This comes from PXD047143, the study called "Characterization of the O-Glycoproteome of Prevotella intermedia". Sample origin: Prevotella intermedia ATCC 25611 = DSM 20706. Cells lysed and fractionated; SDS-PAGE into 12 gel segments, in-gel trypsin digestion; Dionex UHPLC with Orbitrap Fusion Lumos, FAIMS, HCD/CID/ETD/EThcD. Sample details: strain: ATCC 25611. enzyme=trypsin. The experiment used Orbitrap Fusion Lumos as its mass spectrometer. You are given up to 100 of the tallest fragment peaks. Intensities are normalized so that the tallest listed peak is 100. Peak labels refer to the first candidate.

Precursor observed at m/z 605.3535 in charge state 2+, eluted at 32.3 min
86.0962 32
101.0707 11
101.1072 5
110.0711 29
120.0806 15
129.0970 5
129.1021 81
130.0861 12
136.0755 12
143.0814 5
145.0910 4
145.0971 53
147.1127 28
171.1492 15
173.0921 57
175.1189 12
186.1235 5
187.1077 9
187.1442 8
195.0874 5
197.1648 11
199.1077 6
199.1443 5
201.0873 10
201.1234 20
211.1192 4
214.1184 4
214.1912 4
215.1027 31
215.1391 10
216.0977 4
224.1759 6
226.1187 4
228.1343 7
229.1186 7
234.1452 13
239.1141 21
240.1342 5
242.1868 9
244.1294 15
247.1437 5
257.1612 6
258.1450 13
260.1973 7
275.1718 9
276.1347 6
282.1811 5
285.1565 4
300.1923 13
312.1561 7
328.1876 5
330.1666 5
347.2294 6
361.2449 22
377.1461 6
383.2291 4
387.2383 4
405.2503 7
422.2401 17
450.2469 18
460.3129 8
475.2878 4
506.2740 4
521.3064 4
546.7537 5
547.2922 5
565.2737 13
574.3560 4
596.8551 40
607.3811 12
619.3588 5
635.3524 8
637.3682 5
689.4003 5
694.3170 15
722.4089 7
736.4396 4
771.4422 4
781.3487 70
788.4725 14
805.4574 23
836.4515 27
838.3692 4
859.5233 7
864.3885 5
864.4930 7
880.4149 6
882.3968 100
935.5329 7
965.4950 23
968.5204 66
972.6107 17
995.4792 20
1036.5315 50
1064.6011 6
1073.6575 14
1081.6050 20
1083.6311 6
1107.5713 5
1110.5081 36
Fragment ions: y_1 = 147.1127, y_2 = 275.1718, y_3 = 422.2401, y_4 = 521.3064, y_5 = 635.3524, y_7 = 805.4574, y_8 = 968.5204, y_9 = 1081.6050, b_2 = 242.1868, b_3 = 405.2503, b_6 = 689.4003, b_7 = 788.4725, b_8 = 935.5329, y_1-H2O = 129.1021, y_1-NH3 = 130.0861, y_2-H2O = 257.1612, y_2-NH3 = 258.1450, b_2-H2O = 224.1759, b_3-H2O = 387.2383, b_7-NH3 = 771.4422, a_1 = 101.1072, a_2 = 214.1912, GIN internal = 285.1565, immonium L/I = 86.0962, immonium Q = 101.0707, immonium F = 120.0806, immonium Y = 136.0755
Suggested sequence: KLYGINVFQK (almost certain, 99%)
Theoretical neutral mass: 1208.6917 Da; Precursor mass error: +0.6 ppm; Intensity explained: 29%; Cleavages seen: 8 of 9; Order not fixed by the main ion series: G4-I5
Probable second peptide in the scan: TAAENDFVTLK, charge 2, m/z 604.81; its peaks: b_2 = 173.0921, b_3 = 244.1294, y_2 = 260.1973, y_3 = 361.2449, y_4 = 460.3129, y_5 = 607.3811, y_6 = 722.4089, y_7 = 836.4515, y_8 = 965.4950, y_9 = 1036.5315, y_10 = 1107.5713